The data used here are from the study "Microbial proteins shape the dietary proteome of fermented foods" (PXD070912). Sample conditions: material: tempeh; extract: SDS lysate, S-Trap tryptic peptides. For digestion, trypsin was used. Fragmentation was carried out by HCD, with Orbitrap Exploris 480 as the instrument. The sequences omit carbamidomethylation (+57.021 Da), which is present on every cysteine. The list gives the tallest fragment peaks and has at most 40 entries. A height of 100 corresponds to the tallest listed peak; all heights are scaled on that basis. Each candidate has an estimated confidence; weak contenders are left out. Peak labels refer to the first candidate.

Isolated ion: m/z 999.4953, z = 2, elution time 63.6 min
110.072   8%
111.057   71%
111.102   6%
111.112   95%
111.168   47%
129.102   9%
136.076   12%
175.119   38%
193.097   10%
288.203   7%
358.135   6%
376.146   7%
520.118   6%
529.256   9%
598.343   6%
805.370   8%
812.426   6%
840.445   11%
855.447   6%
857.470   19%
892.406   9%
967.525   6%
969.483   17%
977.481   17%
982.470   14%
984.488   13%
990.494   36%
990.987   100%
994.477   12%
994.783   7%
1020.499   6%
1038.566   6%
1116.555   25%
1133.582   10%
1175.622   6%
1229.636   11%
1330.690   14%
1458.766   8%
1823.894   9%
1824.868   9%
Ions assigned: 175.119 [y1], 288.203 [y2], 857.470 [y7], 1133.582 [y9], 855.447 [y14²⁺], 376.146 [b4], 598.343 [y5-NH3], 840.445 [y7-NH3], 969.483 [y8-NH3], 1116.555 [y9-NH3], 1229.636 [y10-NH3], 1330.690 [y11-NH3], 358.135 [b4-H2O], 990.494 [prec-H2O²⁺], 990.987 [prec-NH3²⁺]
Possible peptides: {"SSNSFQTLFENQNGRIR": "fairly high"}
Elemental formula: C84H132N28O29
Mass error: +2.3 ppm
Explained intensity: 43%
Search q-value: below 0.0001